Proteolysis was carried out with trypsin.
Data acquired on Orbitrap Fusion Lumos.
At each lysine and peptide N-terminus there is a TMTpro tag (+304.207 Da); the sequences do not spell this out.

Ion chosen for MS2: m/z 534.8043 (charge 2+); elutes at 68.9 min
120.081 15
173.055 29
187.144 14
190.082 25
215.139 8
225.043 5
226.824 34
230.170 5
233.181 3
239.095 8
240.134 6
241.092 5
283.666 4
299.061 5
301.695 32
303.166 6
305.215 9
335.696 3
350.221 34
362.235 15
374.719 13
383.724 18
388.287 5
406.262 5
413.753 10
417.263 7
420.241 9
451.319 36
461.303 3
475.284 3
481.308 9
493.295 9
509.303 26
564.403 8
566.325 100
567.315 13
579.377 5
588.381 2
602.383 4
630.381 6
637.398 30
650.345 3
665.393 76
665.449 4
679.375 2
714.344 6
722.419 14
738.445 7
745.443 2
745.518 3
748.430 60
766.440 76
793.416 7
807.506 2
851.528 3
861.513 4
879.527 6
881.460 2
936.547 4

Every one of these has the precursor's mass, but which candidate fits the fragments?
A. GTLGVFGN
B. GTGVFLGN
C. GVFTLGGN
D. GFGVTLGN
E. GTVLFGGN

Answer: D
The number of matched b and y ions is 4 for A, 6 for B, 5 for C, 9 for D and 4 for E.

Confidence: 99%
Fragment assignments: 566.325: b3 | 665.393: b4 | 766.440: b5 | 748.430: b5-H2O | 637.398: a4 | 173.055: y2-NH3 | 509.303: b2 | 190.082: y2 | 120.081: imm. F | 362.235: b1 | 187.144: internal TL-CO | 481.308: a2 | 305.215: tag ion | 215.139: internal TL | 738.445: a5 | 879.527: b6 | 303.166: y3 | 936.547: b7 | 861.513: b6-H2O | 851.528: a6